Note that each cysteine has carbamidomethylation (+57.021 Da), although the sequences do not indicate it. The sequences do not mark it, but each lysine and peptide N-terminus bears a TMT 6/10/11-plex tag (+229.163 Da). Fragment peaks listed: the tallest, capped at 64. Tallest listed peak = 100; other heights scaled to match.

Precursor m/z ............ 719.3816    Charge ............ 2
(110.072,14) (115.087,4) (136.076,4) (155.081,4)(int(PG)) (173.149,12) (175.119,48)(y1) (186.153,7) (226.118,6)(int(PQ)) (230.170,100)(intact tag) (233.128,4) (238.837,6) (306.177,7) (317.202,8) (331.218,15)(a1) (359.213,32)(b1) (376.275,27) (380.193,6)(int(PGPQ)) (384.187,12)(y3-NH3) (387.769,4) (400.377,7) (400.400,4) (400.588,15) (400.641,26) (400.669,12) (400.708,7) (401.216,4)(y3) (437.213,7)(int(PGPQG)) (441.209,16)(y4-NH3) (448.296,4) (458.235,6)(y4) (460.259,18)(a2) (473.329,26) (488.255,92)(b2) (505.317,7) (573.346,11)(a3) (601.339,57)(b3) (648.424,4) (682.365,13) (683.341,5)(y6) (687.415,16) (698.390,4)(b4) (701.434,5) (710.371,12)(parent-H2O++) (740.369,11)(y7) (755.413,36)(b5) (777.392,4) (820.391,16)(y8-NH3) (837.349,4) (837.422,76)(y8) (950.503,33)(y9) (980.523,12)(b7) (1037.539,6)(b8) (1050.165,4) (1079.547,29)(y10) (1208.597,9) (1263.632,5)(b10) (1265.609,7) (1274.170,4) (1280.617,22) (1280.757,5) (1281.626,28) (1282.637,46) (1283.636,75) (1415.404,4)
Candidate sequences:
- EELPGPQGPER (prob. 99%)
Molecular formula: C59[13C]4H101N16[15N]O21 | Theoretical neutral mass: 1436.7462 Da | Share of listed intensity explained: 60% | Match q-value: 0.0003 | Order not fixed by the main ion series: P6-Q7, P9-E10

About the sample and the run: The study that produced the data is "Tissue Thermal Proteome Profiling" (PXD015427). The sample analysed here came from Rattus norvegicus. Enzyme used for proteolysis: trypsin. Tandem mass spectra were obtained on Q Exactive by means of HCD fragmentation.